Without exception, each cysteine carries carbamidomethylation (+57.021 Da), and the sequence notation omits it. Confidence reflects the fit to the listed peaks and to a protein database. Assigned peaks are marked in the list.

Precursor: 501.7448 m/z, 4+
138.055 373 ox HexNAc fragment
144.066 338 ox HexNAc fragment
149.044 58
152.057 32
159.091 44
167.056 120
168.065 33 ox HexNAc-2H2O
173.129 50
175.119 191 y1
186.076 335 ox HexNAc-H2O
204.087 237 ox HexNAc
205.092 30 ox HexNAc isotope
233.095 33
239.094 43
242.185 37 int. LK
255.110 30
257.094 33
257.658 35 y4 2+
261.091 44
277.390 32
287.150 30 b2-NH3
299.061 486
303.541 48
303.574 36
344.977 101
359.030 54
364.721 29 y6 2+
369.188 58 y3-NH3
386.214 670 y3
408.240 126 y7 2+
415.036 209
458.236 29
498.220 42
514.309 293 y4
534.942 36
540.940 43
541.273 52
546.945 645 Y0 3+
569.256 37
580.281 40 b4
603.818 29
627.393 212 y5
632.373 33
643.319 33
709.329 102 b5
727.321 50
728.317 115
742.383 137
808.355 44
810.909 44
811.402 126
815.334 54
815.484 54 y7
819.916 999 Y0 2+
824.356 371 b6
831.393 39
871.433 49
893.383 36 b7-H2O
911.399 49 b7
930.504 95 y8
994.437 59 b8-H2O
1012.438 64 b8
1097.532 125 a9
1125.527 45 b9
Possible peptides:
1. FREFEDSTLKPNR with O-linked sugar of composition HexNAc1Hex1 (+365.132 Da) (unlocalised) [highly likely, 90%]

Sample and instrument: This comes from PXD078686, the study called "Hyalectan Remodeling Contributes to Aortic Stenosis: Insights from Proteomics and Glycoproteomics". organism=Homo sapiens. Sample details: material: aortic valve leaflet; extract: 4 M guanidine hydrochloride extract (core matrisome), deglycosylated. Peptides were produced with trypsin as the protease. Peptides were fragmented with HCD and the spectra were recorded on Q Exactive HF.